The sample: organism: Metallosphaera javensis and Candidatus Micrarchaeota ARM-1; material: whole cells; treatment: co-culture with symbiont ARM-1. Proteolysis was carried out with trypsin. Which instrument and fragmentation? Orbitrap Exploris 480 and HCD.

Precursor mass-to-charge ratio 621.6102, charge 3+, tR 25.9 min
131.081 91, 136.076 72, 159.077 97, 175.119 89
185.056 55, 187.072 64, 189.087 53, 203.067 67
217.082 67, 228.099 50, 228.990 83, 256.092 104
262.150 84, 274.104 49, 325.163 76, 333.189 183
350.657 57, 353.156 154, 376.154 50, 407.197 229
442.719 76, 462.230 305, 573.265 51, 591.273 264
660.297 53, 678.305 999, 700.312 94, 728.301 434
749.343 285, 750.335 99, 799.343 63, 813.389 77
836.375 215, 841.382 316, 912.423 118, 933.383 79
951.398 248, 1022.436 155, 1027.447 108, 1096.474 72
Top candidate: GTGHPDYIADSASEEASR
Certainty: 0.99
Also possible: none found
Modified residues: none; Calculated monoisotopic mass: 1861.8078 Da; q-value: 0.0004
Fragment matches: 175.119 = y1, 262.150 = y2, 333.189 = y3, 462.230 = y4, 591.273 = y5, 678.305 = y6, 749.343 = y7, 836.375 = y8, 951.398 = y9, 1022.436 = y10, 159.077 = b2, 353.156 = b4, 728.301 = b7, 841.382 = b8, 912.423 = b9, 1027.447 = b10, 573.265 = y5-H2O, 660.297 = y6-H2O, 933.383 = y9-H2O, 1096.474 = b11-H2O, 131.081 = a2, 325.163 = a4, 813.389 = a8, 185.056 = internal DS-H2O, 187.072 = internal AD, 189.087 = internal SE-CO, 203.067 = internal DS, 217.082 = internal SE, 256.092 = internal ADS-H2O, 274.104 = internal ADS, 136.076 = imm(Y)